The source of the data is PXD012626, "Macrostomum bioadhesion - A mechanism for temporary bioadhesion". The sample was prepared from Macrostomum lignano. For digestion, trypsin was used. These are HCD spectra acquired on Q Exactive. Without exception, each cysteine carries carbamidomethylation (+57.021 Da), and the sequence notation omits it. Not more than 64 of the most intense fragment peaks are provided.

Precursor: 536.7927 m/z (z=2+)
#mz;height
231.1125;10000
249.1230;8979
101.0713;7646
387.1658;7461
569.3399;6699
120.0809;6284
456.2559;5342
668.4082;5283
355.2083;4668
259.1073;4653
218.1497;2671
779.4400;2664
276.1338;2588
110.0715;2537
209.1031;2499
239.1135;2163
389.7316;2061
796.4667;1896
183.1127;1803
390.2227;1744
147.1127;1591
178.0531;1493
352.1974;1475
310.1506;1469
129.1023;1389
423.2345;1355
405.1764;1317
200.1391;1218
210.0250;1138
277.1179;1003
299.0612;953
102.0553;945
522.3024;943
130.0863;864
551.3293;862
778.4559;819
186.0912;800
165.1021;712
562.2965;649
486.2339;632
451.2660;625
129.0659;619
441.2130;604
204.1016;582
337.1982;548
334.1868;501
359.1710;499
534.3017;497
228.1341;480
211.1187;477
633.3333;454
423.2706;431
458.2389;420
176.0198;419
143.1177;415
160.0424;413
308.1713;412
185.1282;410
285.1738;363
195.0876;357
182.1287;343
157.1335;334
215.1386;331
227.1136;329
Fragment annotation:
147.11 → y1 +K
218.15 → y2 +A
355.21 → y3 +H
456.26 → y4 +T
569.34 → y5 +L
285.17 → y5++
668.41 → y6 +V
796.47 → y7 +Q
277.12 → b2 +EF
405.18 → b3 +Q
129.10 → y1-H2O
130.09 → y1-NH3
200.14 → y2-H2O
337.20 → y3-H2O
551.33 → y5-H2O
778.46 → y7-H2O
779.44 → y7-NH3
389.73 → y7-H2O++
390.22 → y7-NH3++
259.11 → b2-H2O
387.17 → b3-H2O
486.23 → b4-H2O
102.06 → a1
249.12 → a2
209.10 → int HA
211.12 → int TH-CO
215.14 → int LT
228.13 → int QV
239.11 → int TH
276.13 → int FQ
310.15 → int THA
334.19 → int LTH-H2O
352.20 → int LTH
423.23 → int LTHA
451.27 → int VLTH
101.07 → imm. Q
110.07 → imm. H
120.08 → imm. F
Proposed sequence: EFQVLTHAK - 99%
Modified residues: none | Elemental formula: C49H77N13O14 | Cleavages seen: 7 of 8 | Precursor neutral mass: 1071.571 Da | Order taken from the database: E1-F2